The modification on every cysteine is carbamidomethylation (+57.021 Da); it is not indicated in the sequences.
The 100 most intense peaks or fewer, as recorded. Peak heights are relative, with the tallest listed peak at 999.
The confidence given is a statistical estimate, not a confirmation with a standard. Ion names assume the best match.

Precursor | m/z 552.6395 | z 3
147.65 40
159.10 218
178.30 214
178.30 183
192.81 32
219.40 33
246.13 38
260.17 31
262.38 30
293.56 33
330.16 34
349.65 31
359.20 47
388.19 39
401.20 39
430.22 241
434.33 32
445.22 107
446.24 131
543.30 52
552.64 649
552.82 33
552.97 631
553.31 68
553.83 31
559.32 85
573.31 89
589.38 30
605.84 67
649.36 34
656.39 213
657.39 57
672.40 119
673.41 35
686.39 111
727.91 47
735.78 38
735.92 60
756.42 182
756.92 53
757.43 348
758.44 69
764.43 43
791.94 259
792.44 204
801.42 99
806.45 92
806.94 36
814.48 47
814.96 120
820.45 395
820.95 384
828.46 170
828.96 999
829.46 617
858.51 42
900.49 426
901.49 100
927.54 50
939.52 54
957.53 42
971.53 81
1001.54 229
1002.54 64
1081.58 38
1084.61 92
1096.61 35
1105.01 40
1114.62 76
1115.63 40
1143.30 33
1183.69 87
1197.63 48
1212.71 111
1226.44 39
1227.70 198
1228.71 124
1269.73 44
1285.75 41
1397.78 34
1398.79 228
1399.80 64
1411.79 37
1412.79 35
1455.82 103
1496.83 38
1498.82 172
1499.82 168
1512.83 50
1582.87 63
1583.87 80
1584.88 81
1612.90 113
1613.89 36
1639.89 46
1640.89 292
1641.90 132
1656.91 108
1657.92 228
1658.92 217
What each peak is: [(159.10, "z1"), (246.13, "z2"), (359.20, "y3"), (388.19, "c5"), (430.22, "z4"), (445.22, "c6"), (446.24, "y4"), (543.30, "z5"), (552.64, "prec(3+)"), (552.97, "prec(3+)+i"), (553.31, "prec(3+)+2i"), (559.32, "y5"), (573.31, "c7"), (656.39, "z6"), (657.39, "z6+1"), (672.40, "y6"), (673.41, "y6+i"), (686.39, "c8"), (727.91, "z14(2+)"), (756.42, "z15(2+)"), (756.92, "z15(2+)+i"), (757.43, "z7"), (758.44, "z7+1"), (791.94, "z16(2+)"), (792.44, "z16(2+)+i"), (828.46, "prec(2+)"), (900.49, "c10"), (901.49, "c10+i"), (971.53, "z9"), (1001.54, "c11"), (1002.54, "c11+i"), (1084.61, "z10"), (1114.62, "c12"), (1115.63, "c12+i"), (1212.71, "z11"), (1227.70, "c13"), (1228.71, "c13+i"), (1269.73, "z12"), (1285.75, "y12"), (1397.78, "z13"), (1398.79, "z13+1"), (1399.80, "z13+1+i"), (1411.79, "c15"), (1412.79, "c15+i"), (1455.82, "z14+1"), (1498.82, "c16"), (1499.82, "c16+i"), (1512.83, "z15+1"), (1582.87, "z16"), (1583.87, "z16+1"), (1584.88, "z16+1+i")]
Candidate: GAGGQGKLDVTILSPSR
ID confidence: 99%
Competing matches: -
Modified residues: none
Molecular formula: C70H122N22O24
Calculated mass: 1654.9002 Da
Precursor mass error: -2.1 ppm
Matched intensity: 56%
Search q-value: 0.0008
Source protein: Filamin-B (FLNB, O75369)
Organism: Homo sapiens
Measured neutral mass: 1654.897 Da

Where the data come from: Source species: Homo sapiens. Conditions of this sample: strain: U2OS; material: cells; genotype: HPF1 knockout; treatment: hydrogen peroxide; dose: 2 mM; time: 10 min; extract: nuclear soluble fraction, mono-ADP-ribose peptide enrichment. Digestion was done with trypsin. Note that the data were acquired on Orbitrap Fusion Lumos with ETD fragmentation.